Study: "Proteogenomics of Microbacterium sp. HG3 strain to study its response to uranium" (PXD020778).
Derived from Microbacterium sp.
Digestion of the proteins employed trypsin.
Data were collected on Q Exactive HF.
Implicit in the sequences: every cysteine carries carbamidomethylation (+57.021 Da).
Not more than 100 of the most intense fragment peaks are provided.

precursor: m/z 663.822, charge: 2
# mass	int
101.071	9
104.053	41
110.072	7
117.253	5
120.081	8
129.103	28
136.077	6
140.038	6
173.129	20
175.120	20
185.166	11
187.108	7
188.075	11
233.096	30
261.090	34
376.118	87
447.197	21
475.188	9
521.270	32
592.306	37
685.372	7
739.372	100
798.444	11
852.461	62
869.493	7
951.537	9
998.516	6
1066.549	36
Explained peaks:
ion	m/z
imm M	104.053
imm F	120.081
y1	175.120
a2	233.096
b2	261.090
b3	376.118
b4	475.188
y5	521.270
y6	592.306
y7	739.372
y8	852.461
y9	951.537
y10	1066.549
Peptide: MEDVIFAGTSTR
Certainty: confident
Mods: none; Elemental formula: C56H91N15O20S; Explained intensity: 75%; Bond coverage: 7 of 11; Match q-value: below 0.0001; Observed mass: 1325.629 Da